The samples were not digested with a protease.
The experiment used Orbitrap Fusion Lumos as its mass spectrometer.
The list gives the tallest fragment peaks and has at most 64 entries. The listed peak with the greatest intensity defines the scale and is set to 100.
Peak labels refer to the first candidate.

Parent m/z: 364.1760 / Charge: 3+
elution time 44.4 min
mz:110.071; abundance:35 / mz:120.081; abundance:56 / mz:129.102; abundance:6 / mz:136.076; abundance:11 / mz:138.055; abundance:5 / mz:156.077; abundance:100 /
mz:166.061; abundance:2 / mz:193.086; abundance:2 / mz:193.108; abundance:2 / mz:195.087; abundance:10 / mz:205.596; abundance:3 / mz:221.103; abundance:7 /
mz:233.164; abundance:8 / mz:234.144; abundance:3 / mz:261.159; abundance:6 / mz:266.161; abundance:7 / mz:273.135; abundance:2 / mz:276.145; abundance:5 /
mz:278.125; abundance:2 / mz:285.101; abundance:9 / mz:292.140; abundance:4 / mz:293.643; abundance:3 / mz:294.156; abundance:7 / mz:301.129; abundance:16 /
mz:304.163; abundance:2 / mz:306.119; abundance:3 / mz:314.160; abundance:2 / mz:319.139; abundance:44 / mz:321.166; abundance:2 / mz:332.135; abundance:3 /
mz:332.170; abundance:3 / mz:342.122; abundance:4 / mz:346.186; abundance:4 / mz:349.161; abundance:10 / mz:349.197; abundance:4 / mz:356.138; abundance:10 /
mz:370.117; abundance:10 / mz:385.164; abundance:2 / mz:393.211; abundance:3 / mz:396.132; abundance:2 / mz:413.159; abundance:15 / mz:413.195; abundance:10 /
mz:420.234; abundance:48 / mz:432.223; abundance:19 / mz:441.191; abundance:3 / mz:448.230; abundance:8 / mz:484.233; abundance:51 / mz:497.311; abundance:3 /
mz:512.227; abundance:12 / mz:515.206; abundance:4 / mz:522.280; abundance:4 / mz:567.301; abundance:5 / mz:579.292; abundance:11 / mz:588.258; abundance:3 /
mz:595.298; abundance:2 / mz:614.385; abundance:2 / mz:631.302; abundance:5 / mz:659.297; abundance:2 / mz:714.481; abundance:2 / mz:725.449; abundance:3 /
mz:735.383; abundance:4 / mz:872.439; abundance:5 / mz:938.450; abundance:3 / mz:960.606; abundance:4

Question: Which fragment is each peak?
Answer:
- 156.077: y(1) +H
- 319.139: y(2) +Y
- 432.223: y(3) +L
- 579.292: y(4) +F
- 735.383: y(6) +GV
- 872.439: y(7) +H
- 356.138: b(3) +AM[+15.9949]H
- 413.159: b(4) +G
- 512.227: b(5) +V
- 659.297: b(6) +F
- 301.129: y(2)-H2O
- 292.140: b(3)-CH4SO
- 349.161: b(4)-CH4SO
- 448.230: b(5)-CH4SO
- 595.298: b(6)-CH4SO
- 385.164: a(4)
- 484.233: a(5)
- 631.302: a(6)
- 195.087: internal HG
- 233.164: internal FL-CO
- 261.159: internal FL
- 285.101: internal M[+15.9949]H
- 294.156: internal HGV
- 304.163: internal GVF
- 342.122: internal M[+15.9949]HG
- 441.191: internal M[+15.9949]HGV
- 110.071: immonium H
- 120.081: immonium F
- 136.076: immonium Y

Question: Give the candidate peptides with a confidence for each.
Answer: AM[+15.9949]HGVFLYH
Posterior probability: 0.99

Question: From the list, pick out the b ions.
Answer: b3, b4, b5 and b6.

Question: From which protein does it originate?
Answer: Methionine synthase (MTR, Q99707), residues 593 to 601.

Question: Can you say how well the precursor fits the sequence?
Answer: Since the calculated m/z is 364.1761, the error works out to -0.4 ppm.

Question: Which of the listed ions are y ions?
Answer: y1, y2, y3, y4, y6 and y7.